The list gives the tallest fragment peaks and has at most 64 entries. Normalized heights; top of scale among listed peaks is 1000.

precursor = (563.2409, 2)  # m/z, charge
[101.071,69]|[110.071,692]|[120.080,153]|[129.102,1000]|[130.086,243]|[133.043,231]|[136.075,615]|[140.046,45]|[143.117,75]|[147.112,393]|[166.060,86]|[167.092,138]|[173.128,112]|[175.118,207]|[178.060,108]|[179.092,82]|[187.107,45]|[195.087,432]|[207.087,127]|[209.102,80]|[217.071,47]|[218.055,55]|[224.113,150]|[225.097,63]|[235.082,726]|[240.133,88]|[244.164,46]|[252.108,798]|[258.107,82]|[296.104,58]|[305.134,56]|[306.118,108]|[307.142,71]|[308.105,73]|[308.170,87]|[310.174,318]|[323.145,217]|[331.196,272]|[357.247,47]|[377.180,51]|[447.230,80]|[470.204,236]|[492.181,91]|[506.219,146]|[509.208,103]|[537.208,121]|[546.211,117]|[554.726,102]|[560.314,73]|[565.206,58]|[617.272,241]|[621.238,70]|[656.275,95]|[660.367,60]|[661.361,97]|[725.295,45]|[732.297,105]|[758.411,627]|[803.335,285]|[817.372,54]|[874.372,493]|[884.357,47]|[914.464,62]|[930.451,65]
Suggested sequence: NHAADFC[+57.0215]YK (almost certain)
PTMs: carbamidomethylation on C7 | Theoretical neutral mass: 1124.4709 Da | Precursor mass error: -3.3 ppm | Intensity explained: 66% | Neutral mass: 1124.467 Da | Cleavage: one end was not made by the enzyme | Residues whose order the peaks leave open: none
Peak assignments:
147.11,y1
310.17,y2
470.20,y3
617.27,y4
732.30,y5
803.34,y6
874.37,y7
506.22,y8(2+)
252.11,b2
323.15,b3
509.21,b5
656.28,b6
129.10,y1-18
130.09,y1-17
235.08,b2-17
305.13,b3-18
306.12,b3-17
492.18,b5-17
224.11,a2
554.73,precursor-17(2+)
209.10,int HA
258.11,int AAD
308.11,int FC[+57.0215]
110.07,immonium H
120.08,immonium F
133.04,immonium C(cam)
136.08,immonium Y

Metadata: The sample was sourced from Actinia fragacea. Recorded for this sample: extract: SDT buffer protein extract, trypsin digest. Proteolysis: trypsin. Instrument used: Q Exactive HF. Fragmentation used: HCD.